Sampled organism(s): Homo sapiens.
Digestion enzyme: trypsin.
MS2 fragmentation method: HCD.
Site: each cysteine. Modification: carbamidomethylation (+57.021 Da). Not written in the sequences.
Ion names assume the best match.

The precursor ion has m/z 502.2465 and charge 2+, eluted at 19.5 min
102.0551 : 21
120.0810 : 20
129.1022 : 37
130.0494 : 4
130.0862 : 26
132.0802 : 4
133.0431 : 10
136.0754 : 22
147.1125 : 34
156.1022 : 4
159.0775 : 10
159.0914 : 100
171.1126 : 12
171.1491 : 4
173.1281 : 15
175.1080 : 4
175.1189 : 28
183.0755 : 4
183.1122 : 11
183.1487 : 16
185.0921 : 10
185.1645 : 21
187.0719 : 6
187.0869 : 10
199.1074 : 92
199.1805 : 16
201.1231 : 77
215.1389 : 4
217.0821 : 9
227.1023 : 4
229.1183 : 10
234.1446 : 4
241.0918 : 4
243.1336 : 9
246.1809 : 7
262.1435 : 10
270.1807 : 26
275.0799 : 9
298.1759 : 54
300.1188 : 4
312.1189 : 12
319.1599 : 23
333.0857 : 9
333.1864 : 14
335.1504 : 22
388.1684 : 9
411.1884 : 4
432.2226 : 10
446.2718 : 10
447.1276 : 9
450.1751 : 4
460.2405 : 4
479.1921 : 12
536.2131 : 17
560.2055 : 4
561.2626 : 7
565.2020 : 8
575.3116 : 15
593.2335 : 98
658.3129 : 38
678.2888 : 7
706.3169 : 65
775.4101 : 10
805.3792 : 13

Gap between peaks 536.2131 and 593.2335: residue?
The separation is 57.0204, consistent with glycine (G) at residue mass 57.0215.

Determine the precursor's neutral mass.
1002.478 Da, which is the difference m/z − 1.00728 multiplied by 2.

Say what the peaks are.
y(1)-H2O = 129.10, y(1)-NH3 = 130.09, C(cam) immonium = 133.04, y(1) = 147.11, a(2) = 171.11, b(2) = 199.11, a(3) = 270.18, GGC internal = 275.08, b(3) = 298.18, y(3) = 319.16, CGD internal = 333.09, y(4) = 479.19, y(5) = 536.21, y(6) = 593.23, y(7) = 706.32, y(8) = 805.38

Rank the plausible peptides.
(ac)-GVVLGGCGDK (almost certain, 99%)

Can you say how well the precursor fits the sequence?
Since the calculated m/z is 502.2475, the error works out to -2.0 ppm.

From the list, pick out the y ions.
y1, y3, y4, y5, y6, y7 and y8.